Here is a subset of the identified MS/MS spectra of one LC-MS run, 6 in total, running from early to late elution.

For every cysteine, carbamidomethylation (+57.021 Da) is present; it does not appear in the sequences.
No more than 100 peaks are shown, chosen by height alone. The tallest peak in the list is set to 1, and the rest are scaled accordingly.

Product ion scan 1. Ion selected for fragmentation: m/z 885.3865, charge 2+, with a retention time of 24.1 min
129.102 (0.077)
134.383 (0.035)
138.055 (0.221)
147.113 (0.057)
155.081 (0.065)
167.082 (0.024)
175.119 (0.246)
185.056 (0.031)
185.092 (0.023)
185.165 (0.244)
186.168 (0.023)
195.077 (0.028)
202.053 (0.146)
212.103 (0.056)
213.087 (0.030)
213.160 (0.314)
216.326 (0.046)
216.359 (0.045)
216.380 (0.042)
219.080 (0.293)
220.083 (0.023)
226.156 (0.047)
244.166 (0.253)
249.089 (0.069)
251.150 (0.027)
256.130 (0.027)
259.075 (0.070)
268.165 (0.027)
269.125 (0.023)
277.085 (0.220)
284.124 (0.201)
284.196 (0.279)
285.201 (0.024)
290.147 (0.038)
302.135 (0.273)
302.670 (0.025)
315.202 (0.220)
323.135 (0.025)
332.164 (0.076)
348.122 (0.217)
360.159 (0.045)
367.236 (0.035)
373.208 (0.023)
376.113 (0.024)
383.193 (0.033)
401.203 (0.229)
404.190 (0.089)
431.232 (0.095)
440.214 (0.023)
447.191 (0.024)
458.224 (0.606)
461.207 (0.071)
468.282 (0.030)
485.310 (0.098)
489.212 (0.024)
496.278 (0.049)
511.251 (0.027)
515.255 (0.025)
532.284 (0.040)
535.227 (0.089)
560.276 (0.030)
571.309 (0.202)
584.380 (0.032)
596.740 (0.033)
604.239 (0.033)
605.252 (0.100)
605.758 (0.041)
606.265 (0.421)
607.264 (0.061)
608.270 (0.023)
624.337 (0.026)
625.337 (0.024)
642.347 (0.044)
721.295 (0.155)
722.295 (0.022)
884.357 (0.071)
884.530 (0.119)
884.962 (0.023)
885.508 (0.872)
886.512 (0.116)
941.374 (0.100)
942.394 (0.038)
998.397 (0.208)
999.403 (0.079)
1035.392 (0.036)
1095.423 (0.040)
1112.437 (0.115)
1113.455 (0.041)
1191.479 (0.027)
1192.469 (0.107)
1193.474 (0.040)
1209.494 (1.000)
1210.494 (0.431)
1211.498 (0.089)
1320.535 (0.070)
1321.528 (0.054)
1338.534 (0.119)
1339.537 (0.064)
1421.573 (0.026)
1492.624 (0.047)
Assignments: y1 = 175.119 | y2 = 290.147 | y3 = 404.190 | y4 = 535.227 | y5 = 606.265 | y6 = 721.295 | y8 = 941.374 | y9 = 998.397 | y10 = 1112.437 | y11 = 1209.494 | y11^2 = 605.252 | y12 = 1338.534 | b2 = 213.160 | b3 = 284.196 | b4 = 431.232 | b5 = 560.276 | y10-NH3 = 1095.423 | y11-H2O = 1191.479 | y11-NH3 = 1192.469 | y11-NH3^2 = 596.740 | y12-H2O = 1320.535 | y13-CH4SO = 1421.573 | b4-CH4SO = 367.236 | b5-CH4SO = 496.278 | a2 = 185.165 | internal PN = 212.103 | internal AM[Oxidation] = 219.080 | internal M[Oxidation]E-CO = 249.089 | internal M[Oxidation]E-H2O = 259.075 | internal PNG = 269.125 | internal M[Oxidation]E = 277.085 | internal LAM[Oxidation] = 332.164 | internal AM[Oxidation]E = 348.122 | internal LAM[Oxidation]E = 461.207 | internal PNGGY = 489.212 | internal PNGGYD = 604.239 | a2 13C = 186.168 | internal AM[Oxidation] 13C = 220.083 | b3 13C = 285.201 | y11^2 13C = 605.758 | y5 13C = 607.264 | y5 13C2 = 608.270 | y6 13C = 722.295 | y9 13C = 999.403 | y11-NH3 13C = 1193.474 | y11 13C = 1210.494 | y11 13C2 = 1211.498 | y12-H2O 13C = 1321.528 | y12 13C = 1339.537
Possible peptides:
#1 VLAM[Oxidation]EPNGGYDAMNDR at M+1 (99%)
Bond coverage: 13 of 15 | Protein: Heat shock protein 60 (EmuJ_001190900, A0A068XUP7) | Position in protein: 490-505

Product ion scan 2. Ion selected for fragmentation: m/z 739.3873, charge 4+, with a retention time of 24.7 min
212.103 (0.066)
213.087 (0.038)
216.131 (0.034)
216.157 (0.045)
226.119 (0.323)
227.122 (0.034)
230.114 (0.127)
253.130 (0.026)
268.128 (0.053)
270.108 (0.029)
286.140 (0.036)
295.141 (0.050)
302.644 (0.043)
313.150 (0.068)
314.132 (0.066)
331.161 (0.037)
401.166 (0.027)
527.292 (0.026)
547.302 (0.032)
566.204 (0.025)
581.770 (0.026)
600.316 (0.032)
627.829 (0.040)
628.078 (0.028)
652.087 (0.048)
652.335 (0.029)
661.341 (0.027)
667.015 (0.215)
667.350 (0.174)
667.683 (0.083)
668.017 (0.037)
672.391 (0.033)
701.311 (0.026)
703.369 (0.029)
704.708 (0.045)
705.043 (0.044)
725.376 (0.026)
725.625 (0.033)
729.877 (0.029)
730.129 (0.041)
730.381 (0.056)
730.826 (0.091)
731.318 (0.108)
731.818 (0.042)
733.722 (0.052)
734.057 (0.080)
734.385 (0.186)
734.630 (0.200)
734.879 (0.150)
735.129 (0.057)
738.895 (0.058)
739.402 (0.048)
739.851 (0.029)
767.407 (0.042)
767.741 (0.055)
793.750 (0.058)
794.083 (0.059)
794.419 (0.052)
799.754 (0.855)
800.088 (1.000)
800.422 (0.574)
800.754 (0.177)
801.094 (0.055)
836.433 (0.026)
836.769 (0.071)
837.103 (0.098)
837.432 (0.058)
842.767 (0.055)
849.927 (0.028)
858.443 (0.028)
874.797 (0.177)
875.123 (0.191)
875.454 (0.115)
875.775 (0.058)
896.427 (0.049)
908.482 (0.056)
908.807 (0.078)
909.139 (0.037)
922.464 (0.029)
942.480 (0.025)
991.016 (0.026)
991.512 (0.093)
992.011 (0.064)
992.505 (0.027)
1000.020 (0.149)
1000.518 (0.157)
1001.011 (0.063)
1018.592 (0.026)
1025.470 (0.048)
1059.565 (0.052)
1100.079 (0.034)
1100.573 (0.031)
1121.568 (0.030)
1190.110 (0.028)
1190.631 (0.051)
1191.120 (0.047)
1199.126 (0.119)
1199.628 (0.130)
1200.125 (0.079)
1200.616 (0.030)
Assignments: y7 = 703.369 | y10^2 = 527.292 | y17^2 = 858.443 | y20^2 = 1000.020 | y20^3 = 667.015 | y21^3 = 704.708 | y22^2 = 1100.079 | y22^3 = 733.722 | y23^3 = 767.407 | y24^2 = 1199.126 | y24^3 = 799.754 | y26^3 = 874.797 | y27^3 = 908.482 | b2 = 230.114 | b3 = 331.161 | y17-NH3^2 = 849.927 | y19-H2O^2 = 942.480 | y20-H2O^2 = 991.016 | y20-NH3^2 = 991.512 | y24-H2O^2 = 1190.110 | b2-H2O = 212.103 | b2-NH3 = 213.087 | b3-H2O = 313.150 | b3-NH3 = 314.132 | precursor-H2O^4 = 734.385 | precursor-NH3^4 = 734.630 | internal PQ = 226.119 | internal PTS-H2O = 268.128 | internal PTS = 286.140 | internal PQ 13C = 227.122 | y20^3 13C = 667.350 | y20^3 13C2 = 667.683 | y20^3 13C3 = 668.017 | y21^3 13C = 705.043 | y22^3 13C = 734.057 | precursor-NH3^4 13C = 734.879 | precursor-NH3^4 13C2 = 735.129 | y23^3 13C = 767.741 | y24^3 13C = 800.088 | y24^3 13C2 = 800.422 | y24^3 13C3 = 800.754 | y20-NH3^2 13C = 992.011 | y20-NH3^2 13C2 = 992.505 | y20^2 13C = 1000.518 | y20^2 13C2 = 1001.011 | y22^2 13C = 1100.573 | y24^2 13C = 1199.628 | y24^2 13C2 = 1200.125
Possible peptides:
#1 QTTPQPTSLPSVSSASSSRPPRPVSSASR at M+2 (90%)
Bond coverage: 10 of 28 | Protein: Protein F37C4.5 (A0A068YA85) | Position in protein: 711-739

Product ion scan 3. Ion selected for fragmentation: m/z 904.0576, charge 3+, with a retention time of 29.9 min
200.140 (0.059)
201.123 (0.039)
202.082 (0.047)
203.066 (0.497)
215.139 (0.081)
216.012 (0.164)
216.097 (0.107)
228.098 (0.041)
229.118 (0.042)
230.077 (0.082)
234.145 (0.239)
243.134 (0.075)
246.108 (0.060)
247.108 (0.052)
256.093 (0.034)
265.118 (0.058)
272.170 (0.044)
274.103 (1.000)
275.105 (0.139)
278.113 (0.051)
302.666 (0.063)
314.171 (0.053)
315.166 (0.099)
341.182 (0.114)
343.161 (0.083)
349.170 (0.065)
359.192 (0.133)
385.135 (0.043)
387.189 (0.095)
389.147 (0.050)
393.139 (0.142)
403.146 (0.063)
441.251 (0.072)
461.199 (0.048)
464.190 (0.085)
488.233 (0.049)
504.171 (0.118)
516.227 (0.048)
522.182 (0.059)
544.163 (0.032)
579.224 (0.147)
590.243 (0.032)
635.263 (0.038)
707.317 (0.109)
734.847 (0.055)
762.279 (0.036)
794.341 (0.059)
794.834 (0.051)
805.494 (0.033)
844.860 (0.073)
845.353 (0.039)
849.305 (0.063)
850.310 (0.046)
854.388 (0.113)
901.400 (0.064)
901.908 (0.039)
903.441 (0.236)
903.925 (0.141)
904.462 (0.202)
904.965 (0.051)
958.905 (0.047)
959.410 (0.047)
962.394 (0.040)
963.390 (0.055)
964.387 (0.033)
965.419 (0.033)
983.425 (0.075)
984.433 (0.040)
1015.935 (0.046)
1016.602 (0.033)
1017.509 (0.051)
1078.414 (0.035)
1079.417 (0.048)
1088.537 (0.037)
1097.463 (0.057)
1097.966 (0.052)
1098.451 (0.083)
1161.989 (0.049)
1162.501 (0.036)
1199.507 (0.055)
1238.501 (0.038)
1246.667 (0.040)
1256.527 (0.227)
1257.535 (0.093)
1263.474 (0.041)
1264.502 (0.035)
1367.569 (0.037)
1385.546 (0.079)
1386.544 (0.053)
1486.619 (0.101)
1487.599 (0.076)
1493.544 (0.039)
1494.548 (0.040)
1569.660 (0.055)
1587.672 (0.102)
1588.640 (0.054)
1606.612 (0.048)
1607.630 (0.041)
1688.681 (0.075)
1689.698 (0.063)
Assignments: y2 = 234.145 | y3 = 349.170 | y4 = 464.190 | y5 = 579.224 | y6 = 707.317 | y7 = 854.388 | y8 = 983.425 | y9 = 1098.451 | y10 = 1199.507 | y11 = 1256.527 | y12 = 1385.546 | y13 = 1486.619 | y14 = 1587.672 | y14^2 = 794.341 | y15^2 = 844.860 | y16^2 = 901.400 | y17^2 = 958.905 | y18^2 = 1015.935 | y19^2 = 1097.463 | y20^2 = 1161.989 | b2 = 203.066 | b3 = 274.103 | b4 = 387.189 | b5 = 516.227 | b22^2 = 1238.501 | y8-H2O = 965.419 | y12-H2O = 1367.569 | y14-H2O = 1569.660 | b3-H2O = 256.093 | a3 = 246.108 | a4 = 359.192 | a5 = 488.233 | internal DL-CO = 201.123 | internal ND-CO = 202.082 | internal LT = 215.139 | internal DL = 229.118 | internal ND = 230.077 | internal IE = 243.134 | internal YN = 278.113 | internal AIE = 314.171 | internal NDL = 343.161 | internal YND = 393.139 | internal EGTD = 403.146 | internal EYND = 522.182 | b3 13C = 275.105 | y16^2 13C = 901.908 | y17^2 13C = 959.410 | y8 13C = 984.433 | y19^2 13C = 1097.966 | y20^2 13C = 1162.501 | y11 13C = 1257.535 | y12 13C = 1386.544
Possible peptides:
#1 SDAIEYNDLTTTEGTDEFKDDDSK at M+1 (99%)
Bond coverage: 21 of 23 | Protein: Dynactin subunit 4 (EmuJ_000176000, A0A087VZS5) | Position in protein: 365-388

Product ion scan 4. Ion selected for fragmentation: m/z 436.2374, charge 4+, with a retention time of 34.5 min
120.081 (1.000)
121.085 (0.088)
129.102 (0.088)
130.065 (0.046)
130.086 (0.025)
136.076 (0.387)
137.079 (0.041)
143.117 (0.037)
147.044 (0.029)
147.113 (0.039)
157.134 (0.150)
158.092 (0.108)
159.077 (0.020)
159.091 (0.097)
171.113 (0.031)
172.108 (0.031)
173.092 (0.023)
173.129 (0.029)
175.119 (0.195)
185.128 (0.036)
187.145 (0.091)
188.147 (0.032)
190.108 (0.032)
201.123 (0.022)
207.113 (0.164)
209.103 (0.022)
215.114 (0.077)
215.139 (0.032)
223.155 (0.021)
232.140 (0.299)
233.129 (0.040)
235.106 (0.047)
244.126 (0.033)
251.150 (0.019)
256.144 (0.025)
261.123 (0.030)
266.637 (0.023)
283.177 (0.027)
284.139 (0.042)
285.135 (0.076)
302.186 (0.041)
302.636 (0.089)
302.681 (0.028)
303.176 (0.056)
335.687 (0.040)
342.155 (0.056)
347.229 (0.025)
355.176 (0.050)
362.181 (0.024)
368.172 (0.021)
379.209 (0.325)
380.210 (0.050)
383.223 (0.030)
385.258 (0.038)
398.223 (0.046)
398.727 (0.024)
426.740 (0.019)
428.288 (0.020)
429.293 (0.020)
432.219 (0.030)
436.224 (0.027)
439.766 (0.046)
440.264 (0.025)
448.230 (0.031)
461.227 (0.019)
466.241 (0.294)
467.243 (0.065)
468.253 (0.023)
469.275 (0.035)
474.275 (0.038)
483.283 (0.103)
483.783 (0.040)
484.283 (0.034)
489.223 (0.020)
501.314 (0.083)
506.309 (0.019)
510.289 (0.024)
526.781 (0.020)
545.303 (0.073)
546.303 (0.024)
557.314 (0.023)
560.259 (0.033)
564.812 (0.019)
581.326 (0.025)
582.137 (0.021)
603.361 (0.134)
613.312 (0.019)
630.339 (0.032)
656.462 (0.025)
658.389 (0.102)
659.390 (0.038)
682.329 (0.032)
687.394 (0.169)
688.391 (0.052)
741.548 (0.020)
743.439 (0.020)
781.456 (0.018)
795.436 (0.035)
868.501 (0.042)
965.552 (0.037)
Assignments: y1 = 175.119 | y2 = 232.140 | y3 = 379.209 | y3^2 = 190.108 | y4 = 466.241 | y5 = 613.312 | b2 = 261.123 | b10^2 = 564.812 | y1-NH3 = 158.092 | y2-NH3 = 215.114 | y3-NH3 = 362.181 | y4-H2O = 448.230 | y6-H2O = 682.329 | b5-NH3 = 557.314 | a2 = 233.129 | internal AL-CO = 157.134 | internal LS-CO = 173.129 | internal AL = 185.128 | internal LS = 201.123 | internal SF-CO = 207.113 | internal SF = 235.106 | internal PW-CO = 256.144 | internal PGK = 283.177 | internal PW = 284.139 | internal PWA = 355.176 | imm F = 120.081 | imm Y = 136.076 | imm W = 159.091 | imm F 13C = 121.085 | imm Y 13C = 137.079 | y3 13C = 380.210 | y4 13C = 467.243
Possible peptides:
#1 YPGKKPWALSFSFGR at M+1 (90%)
Bond coverage: 6 of 14

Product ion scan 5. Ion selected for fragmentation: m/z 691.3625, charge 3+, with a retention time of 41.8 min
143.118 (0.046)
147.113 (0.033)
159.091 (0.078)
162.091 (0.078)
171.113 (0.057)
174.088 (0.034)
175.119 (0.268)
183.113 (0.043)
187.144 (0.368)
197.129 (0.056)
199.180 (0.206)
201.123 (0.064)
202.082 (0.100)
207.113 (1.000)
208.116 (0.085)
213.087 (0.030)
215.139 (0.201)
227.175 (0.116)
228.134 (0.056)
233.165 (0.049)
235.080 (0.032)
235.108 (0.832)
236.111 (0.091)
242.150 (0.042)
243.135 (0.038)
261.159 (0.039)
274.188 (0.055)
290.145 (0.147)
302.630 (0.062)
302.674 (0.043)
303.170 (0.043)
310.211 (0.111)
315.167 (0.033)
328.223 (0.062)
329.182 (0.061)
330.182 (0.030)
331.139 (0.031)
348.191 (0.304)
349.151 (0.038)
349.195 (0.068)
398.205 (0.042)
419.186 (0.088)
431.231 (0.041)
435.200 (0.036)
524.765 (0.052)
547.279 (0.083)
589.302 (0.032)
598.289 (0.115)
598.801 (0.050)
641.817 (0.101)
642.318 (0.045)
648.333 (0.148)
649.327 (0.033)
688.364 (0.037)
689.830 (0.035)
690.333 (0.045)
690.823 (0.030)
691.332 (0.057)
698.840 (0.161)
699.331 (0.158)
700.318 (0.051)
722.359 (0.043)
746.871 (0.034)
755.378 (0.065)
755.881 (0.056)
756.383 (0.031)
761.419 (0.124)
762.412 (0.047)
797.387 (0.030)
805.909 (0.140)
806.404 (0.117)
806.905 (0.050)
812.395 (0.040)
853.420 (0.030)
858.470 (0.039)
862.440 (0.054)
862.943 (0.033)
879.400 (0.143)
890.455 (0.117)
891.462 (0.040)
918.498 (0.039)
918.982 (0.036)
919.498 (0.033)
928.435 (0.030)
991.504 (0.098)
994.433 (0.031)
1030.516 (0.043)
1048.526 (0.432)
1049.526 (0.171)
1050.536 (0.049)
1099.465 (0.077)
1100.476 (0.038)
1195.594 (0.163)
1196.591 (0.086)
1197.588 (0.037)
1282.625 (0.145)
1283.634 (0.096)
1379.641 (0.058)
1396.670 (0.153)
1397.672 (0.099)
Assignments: y1 = 175.119 | y2 = 290.145 | y3 = 419.186 | y4 = 547.279 | y5 = 648.333 | y6 = 761.419 | y7 = 890.455 | y8 = 991.504 | y9 = 1048.526 | y9^2 = 524.765 | y10 = 1195.594 | y11 = 1282.625 | y11^2 = 641.817 | y12 = 1396.670 | y12^2 = 698.840 | y13^2 = 755.378 | y14^2 = 805.909 | y15^2 = 862.440 | y16^2 = 918.982 | b2 = 235.108 | b3 = 348.191 | y9-H2O = 1030.516 | y10-H2O^2 = 589.302 | y12-NH3 = 1379.641 | y13-NH3^2 = 746.871 | y14-NH3^2 = 797.387 | b8-H2O = 858.470 | a2 = 207.113 | internal NS-CO = 174.088 | internal IT-CO = 187.144 | internal IT-H2O = 197.129 | internal LI-CO = 199.180 | internal NS = 202.082 | internal IT = 215.139 | internal LI = 227.175 | internal IN = 228.134 | internal FL-CO = 233.165 | internal EL = 243.135 | internal FL = 261.159 | internal LIT-H2O = 310.211 | internal INS = 315.167 | internal LIT = 328.223 | internal TIN = 329.182 | internal NSF-H2O = 331.139 | internal NSF = 349.151 | a2 13C = 208.116 | b2 13C = 236.111 | internal TIN 13C = 330.182 | b3 13C = 349.195 | y11^2 13C = 642.318 | y13^2 13C = 755.881 | y13^2 13C2 = 756.383 | y14^2 13C = 806.404 | y14^2 13C2 = 806.905 | y15^2 13C = 862.943 | y7 13C = 891.462 | y9 13C = 1049.526 | y9 13C2 = 1050.536 | y10 13C = 1196.591 | y10 13C2 = 1197.588 | y11 13C = 1283.634 | y12 13C = 1397.672
Possible peptides:
#1 SFLITINSFGTELTKEDR at M+1 (99%)
Bond coverage: 16 of 17 | Protein: V-type proton ATPase subunit (A0A068Y951) | Position in protein: 223-240

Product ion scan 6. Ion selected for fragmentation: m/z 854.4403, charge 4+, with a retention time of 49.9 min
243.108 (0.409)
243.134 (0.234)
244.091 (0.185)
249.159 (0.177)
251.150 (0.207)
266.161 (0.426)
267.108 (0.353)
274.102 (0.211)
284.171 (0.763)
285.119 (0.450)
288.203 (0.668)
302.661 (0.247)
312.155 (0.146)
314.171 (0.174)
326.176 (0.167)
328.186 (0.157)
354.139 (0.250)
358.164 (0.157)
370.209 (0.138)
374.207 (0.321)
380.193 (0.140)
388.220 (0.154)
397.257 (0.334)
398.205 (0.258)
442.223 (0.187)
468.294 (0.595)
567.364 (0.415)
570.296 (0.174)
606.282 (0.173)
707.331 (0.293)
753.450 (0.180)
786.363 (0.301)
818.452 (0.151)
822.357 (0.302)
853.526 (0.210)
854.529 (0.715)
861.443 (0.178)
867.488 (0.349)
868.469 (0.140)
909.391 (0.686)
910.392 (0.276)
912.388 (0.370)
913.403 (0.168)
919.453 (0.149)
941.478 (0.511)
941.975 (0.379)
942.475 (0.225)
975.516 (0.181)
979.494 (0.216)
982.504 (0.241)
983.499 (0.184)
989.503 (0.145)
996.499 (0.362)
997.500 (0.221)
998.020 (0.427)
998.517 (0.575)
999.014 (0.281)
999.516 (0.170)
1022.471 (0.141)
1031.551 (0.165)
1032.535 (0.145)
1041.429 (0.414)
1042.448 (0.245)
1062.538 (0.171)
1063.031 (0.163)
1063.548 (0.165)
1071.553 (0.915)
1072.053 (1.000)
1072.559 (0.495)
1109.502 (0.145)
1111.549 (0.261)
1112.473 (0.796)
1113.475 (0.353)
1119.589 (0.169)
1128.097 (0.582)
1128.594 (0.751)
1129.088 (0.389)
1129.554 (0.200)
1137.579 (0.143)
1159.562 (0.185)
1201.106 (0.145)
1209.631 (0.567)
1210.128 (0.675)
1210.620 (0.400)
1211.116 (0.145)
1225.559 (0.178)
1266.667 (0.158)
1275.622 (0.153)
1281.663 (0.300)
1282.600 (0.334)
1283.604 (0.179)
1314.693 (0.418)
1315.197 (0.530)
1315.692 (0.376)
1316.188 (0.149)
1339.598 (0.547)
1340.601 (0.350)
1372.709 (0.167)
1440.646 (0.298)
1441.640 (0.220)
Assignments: y2 = 284.171 | y3 = 397.257 | y4 = 468.294 | y5 = 567.364 | y6 = 753.450 | y7 = 867.488 | y8 = 982.504 | y9 = 1111.549 | y11 = 1281.663 | y16^2 = 941.478 | y17^2 = 998.020 | y18^2 = 1071.553 | y19^2 = 1128.097 | y20^2 = 1209.631 | y22^2 = 1314.693 | b3 = 328.186 | b4 = 442.223 | b5 = 570.296 | b7 = 786.363 | b9 = 996.499 | b10 = 1159.562 | y2-H2O = 266.161 | y17-NH3^2 = 989.503 | y18-H2O^2 = 1062.538 | y19-NH3^2 = 1119.589 | internal IED = 358.164 | internal PLY = 374.207 | y16^2 13C = 941.975 | y16^2 13C2 = 942.475 | y8 13C = 983.499 | b9 13C = 997.500 | y17^2 13C = 998.517 | y17^2 13C2 = 999.014 | y17^2 13C3 = 999.516 | y18-H2O^2 13C = 1063.031 | y18^2 13C = 1072.053 | y18^2 13C2 = 1072.559 | y19^2 13C = 1128.594 | y19^2 13C2 = 1129.088 | y20^2 13C = 1210.128 | y20^2 13C2 = 1210.620 | y20^2 13C3 = 1211.116 | y22^2 13C = 1315.197 | y22^2 13C2 = 1315.692 | y22^2 13C3 = 1316.188
Possible peptides:
#1 VVENQTDPLYLFLSERLDGIEDNWVALHK at M+1 (99%)
Bond coverage: 18 of 28 | Protein: Spectrin beta chain (EmuJ_000849000, A0A068YF82) | Position in protein: 1120-1148

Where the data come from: Species: Echinococcus multilocularis. Conditions of this sample: material: metacestode vesicle tissue; method: nanoLC C18, Q Exactive, data-dependent label-free. Protease: trypsin. Acquired with HCD fragmentation.